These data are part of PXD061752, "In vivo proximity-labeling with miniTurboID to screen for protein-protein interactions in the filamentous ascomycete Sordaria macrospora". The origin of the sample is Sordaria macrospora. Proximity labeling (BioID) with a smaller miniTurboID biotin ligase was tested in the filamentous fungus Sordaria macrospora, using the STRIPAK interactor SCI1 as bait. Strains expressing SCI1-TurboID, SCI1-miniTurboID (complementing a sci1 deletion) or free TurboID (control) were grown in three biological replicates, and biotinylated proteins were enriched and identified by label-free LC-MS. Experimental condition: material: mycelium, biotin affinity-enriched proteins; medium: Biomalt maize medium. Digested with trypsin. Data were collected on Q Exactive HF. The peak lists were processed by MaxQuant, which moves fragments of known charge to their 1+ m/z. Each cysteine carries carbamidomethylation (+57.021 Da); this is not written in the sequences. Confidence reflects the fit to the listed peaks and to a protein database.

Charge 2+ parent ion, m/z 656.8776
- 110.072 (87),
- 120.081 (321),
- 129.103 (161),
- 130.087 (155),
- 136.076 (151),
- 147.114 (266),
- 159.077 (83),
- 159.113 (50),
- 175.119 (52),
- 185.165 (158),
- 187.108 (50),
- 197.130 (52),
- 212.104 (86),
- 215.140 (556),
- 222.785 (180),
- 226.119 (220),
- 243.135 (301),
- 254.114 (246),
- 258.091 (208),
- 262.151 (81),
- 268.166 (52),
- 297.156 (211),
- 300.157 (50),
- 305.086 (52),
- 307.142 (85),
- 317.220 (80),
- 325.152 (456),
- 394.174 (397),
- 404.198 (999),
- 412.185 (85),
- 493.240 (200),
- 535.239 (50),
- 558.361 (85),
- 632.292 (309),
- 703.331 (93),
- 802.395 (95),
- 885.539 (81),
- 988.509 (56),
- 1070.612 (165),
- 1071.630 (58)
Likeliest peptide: IEGQDVILQGIK (99%)
Modified residues: none
Explained intensity: 27%
Bonds covered: 6 of 11
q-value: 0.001
Source protein: AAA+ ATPase domain-containing protein (SMACR_07050, A0A8S8ZTJ7)
Protein's organism: Sordaria macrospora
Marked peaks:
- 147.114: y1 +K
- 317.220: y3 +GI
- 558.361: y5 +LQ
- 885.539: y8 +DVI
- 1070.612: y10 +GQ
- 243.135: b2 +IE
- 300.157: b3 +G
- 129.103: y1-H2O
- 130.087: y1-NH3
- 215.140: a2